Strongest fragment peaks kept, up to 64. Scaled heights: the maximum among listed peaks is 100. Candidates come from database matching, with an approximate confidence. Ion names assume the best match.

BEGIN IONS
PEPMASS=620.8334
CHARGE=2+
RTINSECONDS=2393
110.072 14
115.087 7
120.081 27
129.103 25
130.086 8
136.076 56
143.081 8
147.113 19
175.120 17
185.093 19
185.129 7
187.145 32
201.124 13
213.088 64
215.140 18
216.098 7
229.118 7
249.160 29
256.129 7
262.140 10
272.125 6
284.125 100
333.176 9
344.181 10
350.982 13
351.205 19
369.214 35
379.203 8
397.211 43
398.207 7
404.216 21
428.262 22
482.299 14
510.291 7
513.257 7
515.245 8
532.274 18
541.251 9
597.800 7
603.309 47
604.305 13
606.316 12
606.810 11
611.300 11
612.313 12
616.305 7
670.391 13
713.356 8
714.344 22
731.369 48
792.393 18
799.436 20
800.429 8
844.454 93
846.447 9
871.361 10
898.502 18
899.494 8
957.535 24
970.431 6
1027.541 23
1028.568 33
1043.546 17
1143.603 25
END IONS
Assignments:
147.113,y_1 +K
262.140,y_2 +D
333.176,y_3 +A
404.216,y_4 +A
532.274,y_5 +Q
603.309,y_6 +A
731.369,y_7 +Q
844.454,y_8 +L
957.535,y_9 +I
1028.568,y_10 +A
1143.603,y_11 +D
213.088,b_2 +PD
284.125,b_3 +A
397.211,b_4 +I
510.291,b_5 +L
129.103,y_1-H2O
130.086,y_1-NH3
515.245,y_5-NH3
713.356,y_7-H2O
714.344,y_7-NH3
379.203,b_4-H2O
185.093,a_2
256.129,a_3
369.214,a_4
482.299,a_5
612.313,prec-NH3^2
115.087,internal AA-CO
143.081,internal AA
185.129,internal AI
Call: PDAILQAQAADK
Estimated probability: 99%
Modifications: none; Formula: C53H89N15O19; Mass error: +5.1 ppm; Backbone bonds with an ion: 11 of 11; From protein: Plasminogen activator inhibitor 2 (SERPINB2, P05120); Organism: Homo sapiens; Precursor neutral mass: 1239.652 Da; Order not shown by the fragments: none

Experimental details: The sample derives from Homo sapiens. The method of fragmentation was HCD.